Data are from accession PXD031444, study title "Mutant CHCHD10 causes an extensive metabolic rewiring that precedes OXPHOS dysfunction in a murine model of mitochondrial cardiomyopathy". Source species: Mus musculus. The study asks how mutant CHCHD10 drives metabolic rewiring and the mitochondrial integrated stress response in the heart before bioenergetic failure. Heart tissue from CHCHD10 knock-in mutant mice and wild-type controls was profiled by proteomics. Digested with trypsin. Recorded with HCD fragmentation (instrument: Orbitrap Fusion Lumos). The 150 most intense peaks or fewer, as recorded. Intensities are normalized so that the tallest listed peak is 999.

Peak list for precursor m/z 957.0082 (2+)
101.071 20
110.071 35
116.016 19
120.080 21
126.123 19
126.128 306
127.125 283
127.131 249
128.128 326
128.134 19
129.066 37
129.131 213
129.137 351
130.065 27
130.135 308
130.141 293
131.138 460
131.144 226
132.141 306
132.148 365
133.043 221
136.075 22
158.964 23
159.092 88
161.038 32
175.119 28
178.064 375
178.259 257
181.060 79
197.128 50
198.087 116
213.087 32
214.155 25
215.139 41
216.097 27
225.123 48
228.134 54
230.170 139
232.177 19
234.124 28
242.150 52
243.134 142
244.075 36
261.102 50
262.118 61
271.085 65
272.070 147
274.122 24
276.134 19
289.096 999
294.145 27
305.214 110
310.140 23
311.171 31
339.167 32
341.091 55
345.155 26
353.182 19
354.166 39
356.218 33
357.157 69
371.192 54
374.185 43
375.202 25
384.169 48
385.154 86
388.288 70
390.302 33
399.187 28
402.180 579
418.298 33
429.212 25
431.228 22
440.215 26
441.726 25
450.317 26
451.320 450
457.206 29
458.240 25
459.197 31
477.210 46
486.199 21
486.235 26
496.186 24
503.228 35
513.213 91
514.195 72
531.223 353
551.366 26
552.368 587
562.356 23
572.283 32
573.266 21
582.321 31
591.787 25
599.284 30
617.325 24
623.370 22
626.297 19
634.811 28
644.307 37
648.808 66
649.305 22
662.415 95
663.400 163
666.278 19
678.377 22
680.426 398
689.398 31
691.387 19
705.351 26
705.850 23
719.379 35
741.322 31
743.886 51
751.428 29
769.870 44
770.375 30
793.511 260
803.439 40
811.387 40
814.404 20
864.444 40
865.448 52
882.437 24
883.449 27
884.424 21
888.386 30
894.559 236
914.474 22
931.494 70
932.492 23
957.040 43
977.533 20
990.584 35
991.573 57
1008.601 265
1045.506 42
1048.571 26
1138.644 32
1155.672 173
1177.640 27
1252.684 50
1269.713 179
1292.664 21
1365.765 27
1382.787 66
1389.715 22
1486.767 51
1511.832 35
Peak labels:
  451.320 y1 +K(tmtpro)
  552.368 y2 +T
  680.426 y3 +Q
  793.511 y4 +L
  894.559 y5 +T
  1008.601 y6 +N
  1155.672 y7 +F
  1269.713 y8 +N
  1382.787 y9 +I
  1511.832 y10 +E
  289.096 b2 +C(cam)Q
  402.180 b3 +L
  531.223 b4 +E
  644.307 b5 +I
  662.415 y3-H2O
  663.400 y3-NH3
  990.584 y6-H2O
  991.573 y6-NH3
  1138.644 y7-NH3
  1252.684 y8-NH3
  1365.765 y9-NH3
  271.085 b2-H2O
  272.070 b2-NH3
  384.169 b3-H2O
  385.154 b3-NH3
  513.213 b4-H2O
  514.195 b4-NH3
  626.297 b5-H2O
  741.322 b6-NH3
  888.386 b7-NH3
  261.102 a2
  374.185 a3
  503.228 a4
  197.128 TL-H2O internal
  198.087 NT-H2O internal
  214.155 QL-CO internal
  215.139 TL internal
  216.097 NT internal
  225.123 LE-H2O internal
  228.134 IN internal
  234.124 NF-CO internal
  242.150 QL internal
  243.134 LE internal
  262.118 NF internal
  353.182 QLE-H2O internal
  356.218 LEI internal
  371.192 QLE internal
  375.202 INF internal
  477.210 NFNT internal
  101.071 Q immonium
  120.080 F immonium
  133.043 C(cam) immonium
  305.214 tag ion
  126.123 reporter ion
  126.128 reporter ion
  127.125 reporter ion
  127.131 reporter ion
  128.128 reporter ion
  128.134 reporter ion
  129.131 reporter ion
  129.137 reporter ion
  130.135 reporter ion
  130.141 reporter ion
  131.138 reporter ion
  131.144 reporter ion
  132.141 reporter ion
  132.148 reporter ion
Interpretation: C(cam)QLEINFNTLQTK(tmtpro) (confidence 0.99)
Precursor mass error: -1.6 ppm
Bonds covered: 11 of 12